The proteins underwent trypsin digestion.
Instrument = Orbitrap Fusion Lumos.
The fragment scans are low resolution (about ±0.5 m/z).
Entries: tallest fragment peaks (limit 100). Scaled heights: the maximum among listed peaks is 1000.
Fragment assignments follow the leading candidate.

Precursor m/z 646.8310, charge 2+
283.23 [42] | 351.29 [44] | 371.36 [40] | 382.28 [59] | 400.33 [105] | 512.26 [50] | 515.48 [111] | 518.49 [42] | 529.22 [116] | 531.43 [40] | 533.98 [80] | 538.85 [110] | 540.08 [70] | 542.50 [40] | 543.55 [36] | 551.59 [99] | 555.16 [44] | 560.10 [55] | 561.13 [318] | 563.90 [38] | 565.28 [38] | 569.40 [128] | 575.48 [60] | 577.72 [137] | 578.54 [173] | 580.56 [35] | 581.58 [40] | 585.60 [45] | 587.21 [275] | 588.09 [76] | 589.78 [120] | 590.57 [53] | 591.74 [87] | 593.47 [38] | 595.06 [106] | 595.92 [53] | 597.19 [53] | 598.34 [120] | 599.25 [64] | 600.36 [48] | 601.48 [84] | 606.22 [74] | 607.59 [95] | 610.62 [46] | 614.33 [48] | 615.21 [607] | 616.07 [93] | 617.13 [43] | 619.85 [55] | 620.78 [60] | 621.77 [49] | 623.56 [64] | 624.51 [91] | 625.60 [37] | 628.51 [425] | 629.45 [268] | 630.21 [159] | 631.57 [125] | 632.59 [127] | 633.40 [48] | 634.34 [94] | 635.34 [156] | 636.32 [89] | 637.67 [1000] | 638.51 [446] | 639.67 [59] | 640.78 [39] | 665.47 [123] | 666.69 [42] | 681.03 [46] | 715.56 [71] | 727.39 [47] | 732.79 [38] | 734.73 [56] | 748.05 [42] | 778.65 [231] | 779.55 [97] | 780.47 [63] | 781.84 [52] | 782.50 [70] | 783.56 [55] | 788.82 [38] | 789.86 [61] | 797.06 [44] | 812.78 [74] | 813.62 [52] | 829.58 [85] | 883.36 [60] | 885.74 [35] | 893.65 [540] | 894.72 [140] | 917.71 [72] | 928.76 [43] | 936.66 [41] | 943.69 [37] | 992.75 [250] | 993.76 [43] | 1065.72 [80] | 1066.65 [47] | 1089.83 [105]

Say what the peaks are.
y3 +M[+15.9949]GK 351.29, y5 +QV 578.54, y6 +S 665.47, y7 +L 778.65, y8 +D 893.65, y9 +V 992.75, y10++ +K 561.13, b4 400.33, b5 +D 515.48, b6 +L 628.51, b7 +S 715.56, b10 +QVM[+15.9949] 1089.83, b6-H2O 610.62, p-H2O++ 637.67, y7 iso1 779.55, y8 iso1 894.72, y9 iso1 993.76

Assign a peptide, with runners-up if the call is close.
GDKVDLSQVM[+15.9949]GK
Estimated probability: 0.99

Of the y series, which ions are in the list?
y3, y5, y6, y7, y8, y9 and y10.

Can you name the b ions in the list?
b4, b5, b6, b7 and b10.